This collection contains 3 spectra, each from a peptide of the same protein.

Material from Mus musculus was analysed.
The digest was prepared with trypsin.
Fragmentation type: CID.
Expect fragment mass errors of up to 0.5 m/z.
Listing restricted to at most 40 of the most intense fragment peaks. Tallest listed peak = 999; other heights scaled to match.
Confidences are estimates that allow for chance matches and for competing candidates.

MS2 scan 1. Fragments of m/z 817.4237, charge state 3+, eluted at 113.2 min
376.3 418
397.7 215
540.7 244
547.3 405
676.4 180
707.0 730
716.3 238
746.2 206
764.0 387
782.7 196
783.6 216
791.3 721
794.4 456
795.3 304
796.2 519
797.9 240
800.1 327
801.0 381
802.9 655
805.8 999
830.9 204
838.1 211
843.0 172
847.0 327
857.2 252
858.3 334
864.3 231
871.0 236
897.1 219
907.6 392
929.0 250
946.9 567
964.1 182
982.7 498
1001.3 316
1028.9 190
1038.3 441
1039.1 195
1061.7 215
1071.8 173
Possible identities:
* (ac)-TANGTAEAVQIQFGLISC(cam)GNK(tmt) | 99%
Fragment ions:
376.3 y1 +K(tmt)
547.3 y3 +GN
794.4 y5 +SC(cam)
397.7 y5 2+
907.6 y6 +I
797.9 y12 2+
847.0 y13 2+ +V
946.9 y15 2+ +EA
982.7 y16 2+ +A
1061.7 y18 2+ +GT
857.2 b9
716.3 b14 2+
1038.3 b20 2+
838.1 y13-H2O 2+
540.7 b11-H2O 2+
1028.9 b20-H2O 2+
795.3 y5 13C

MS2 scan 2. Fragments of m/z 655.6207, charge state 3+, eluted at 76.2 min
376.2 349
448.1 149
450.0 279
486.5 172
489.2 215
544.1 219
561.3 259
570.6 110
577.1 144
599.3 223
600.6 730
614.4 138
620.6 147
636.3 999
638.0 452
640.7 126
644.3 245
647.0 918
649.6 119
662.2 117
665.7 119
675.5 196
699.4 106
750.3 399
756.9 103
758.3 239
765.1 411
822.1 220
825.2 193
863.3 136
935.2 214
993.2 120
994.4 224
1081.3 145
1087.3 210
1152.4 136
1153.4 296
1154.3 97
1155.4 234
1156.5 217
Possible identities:
* (tmt)-NASC(cam)YFDIEWC(cam)DR | 99%
Fragment ions:
450.0 y3 +C(cam)DR
765.1 y5 +EW
993.2 y7 +DI
570.6 y8 2+ +F
662.2 b4
825.2 b5 +Y
486.5 b6 2+ +F
1087.3 b7 +D
544.1 b7 2+
600.6 b8 2+ +I
665.7 b9 2+ +E
758.3 b10 2+ +W
649.6 precursor-H2O 3+

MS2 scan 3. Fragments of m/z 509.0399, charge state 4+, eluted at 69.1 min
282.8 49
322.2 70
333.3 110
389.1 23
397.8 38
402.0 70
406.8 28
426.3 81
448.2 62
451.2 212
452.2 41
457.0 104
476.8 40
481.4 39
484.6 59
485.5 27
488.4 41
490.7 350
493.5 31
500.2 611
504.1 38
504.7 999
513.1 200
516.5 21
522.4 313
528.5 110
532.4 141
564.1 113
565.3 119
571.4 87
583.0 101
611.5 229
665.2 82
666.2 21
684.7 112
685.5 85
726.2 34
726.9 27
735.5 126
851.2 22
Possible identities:
* (tmt)-LVARPEPATGFTLEFR | 99%
Fragment ions:
322.2 y2 +FR
451.2 y3 +E
564.1 y4 +L
282.8 y4 2+
665.2 y5 +T
333.3 y5 2+
406.8 y6 2+ +F
513.1 b3 +(tmt)-LVA
448.2 b6 2+ +RPE
532.4 b8 2+ +PA
583.0 b9 2+ +T
611.5 b10 2+ +G
684.7 b11 2+ +F
735.5 b12 2+ +T
851.2 y7-H2O
504.7 precursor-H2O 4+
452.2 y3 13C
666.2 y5 13C

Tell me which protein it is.
Fascin (Fscn1, Q61553).

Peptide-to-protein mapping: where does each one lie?
TANGTAEAVQIQFGLISCGNK (2-22), LVARPEPATGFTLEFR (202-217), NASCYFDIEWCDR (331-343).

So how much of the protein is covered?
50 of the 493 residues, or 10%.